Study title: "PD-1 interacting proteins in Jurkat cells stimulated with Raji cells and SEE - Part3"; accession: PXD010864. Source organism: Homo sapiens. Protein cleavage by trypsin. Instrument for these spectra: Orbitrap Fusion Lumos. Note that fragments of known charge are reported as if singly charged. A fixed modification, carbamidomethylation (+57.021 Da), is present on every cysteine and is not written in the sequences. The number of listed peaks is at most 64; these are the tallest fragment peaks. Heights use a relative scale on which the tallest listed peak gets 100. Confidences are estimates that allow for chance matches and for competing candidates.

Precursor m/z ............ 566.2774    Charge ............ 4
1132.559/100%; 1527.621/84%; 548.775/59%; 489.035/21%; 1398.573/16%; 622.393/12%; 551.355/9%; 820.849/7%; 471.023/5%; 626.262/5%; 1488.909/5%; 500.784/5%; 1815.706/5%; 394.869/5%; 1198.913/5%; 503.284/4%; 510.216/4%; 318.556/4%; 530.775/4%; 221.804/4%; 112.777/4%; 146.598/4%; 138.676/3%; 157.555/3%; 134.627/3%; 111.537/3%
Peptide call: ADLEMQIESLTEELAYLKK, carrying a calcium ion in place of two protons (+37.947 Da) at an undetermined site - 40%
Peak labels:
- 1132.559: y9
- 1527.621: b13
- 1398.573: b12
- 622.393: y5
- 551.355: y4